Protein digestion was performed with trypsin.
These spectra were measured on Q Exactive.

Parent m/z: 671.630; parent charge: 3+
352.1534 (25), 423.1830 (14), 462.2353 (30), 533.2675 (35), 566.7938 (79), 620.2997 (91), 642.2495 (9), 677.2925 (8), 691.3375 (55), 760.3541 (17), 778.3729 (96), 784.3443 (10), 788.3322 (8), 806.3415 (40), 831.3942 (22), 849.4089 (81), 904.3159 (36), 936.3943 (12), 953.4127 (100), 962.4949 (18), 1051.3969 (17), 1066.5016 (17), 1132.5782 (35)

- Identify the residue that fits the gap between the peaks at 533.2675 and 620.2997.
  The residue mass of serine (S) is 87.0320, which matches the gap of 87.0322.

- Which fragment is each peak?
  y(4) at 462.24; y(5) at 533.27; y(6) at 620.30; y(7) at 691.34; y(8)-H2O at 760.35; y(8) at 778.37; b(7)-H3PO4 at 806.34; y(9)-H2O at 831.39; y(9) at 849.41; b(7) at 904.32; b(8)-H3PO4 at 953.41; y(10) at 962.49; b(8) at 1051.40; b(9)-H3PO4 at 1066.50

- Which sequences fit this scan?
  FFQGS[Phospho]QEFLASASASAER
Probability correct: 99%

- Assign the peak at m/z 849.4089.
  The signal at m/z 849.4089 corresponds to y(9), namely the last 9 residues (ASASASAER), charge 1+.

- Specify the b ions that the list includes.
  b7 and b8.